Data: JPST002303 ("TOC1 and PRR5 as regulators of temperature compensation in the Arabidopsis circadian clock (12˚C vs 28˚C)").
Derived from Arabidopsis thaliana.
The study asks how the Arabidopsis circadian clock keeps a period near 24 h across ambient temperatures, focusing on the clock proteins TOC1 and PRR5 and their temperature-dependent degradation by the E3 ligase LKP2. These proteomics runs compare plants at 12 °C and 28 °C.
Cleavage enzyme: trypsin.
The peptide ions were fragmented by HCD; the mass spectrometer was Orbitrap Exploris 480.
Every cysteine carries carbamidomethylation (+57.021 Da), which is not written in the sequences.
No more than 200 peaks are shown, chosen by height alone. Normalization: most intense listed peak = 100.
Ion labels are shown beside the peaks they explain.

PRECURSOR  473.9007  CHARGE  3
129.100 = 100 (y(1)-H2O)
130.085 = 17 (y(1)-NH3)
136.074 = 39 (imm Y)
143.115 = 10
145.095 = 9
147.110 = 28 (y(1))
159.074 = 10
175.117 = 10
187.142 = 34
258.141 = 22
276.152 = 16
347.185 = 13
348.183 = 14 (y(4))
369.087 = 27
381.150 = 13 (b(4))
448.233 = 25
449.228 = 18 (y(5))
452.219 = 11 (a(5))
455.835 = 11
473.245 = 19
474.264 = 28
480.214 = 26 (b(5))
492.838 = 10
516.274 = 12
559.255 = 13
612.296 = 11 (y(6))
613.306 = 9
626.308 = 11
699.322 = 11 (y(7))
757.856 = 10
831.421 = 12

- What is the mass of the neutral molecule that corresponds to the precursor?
  Mass (neutral) 1418.680 Da, computed as (m/z − 1.00728) × 3.

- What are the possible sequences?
  1. GHDAVIQSYTGSGK - firm, 99%

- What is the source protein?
  DEAD-box ATP-dependent RNA helicase 47, mitochondrial (RH47, Q8W4E1), residues 147 to 160 (not unique: other genes encoding it, 3).

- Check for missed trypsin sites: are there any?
  No site was missed.

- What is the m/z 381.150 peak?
  m/z 381.150: b(4), the first 4 residues (GHDA), charge 1+.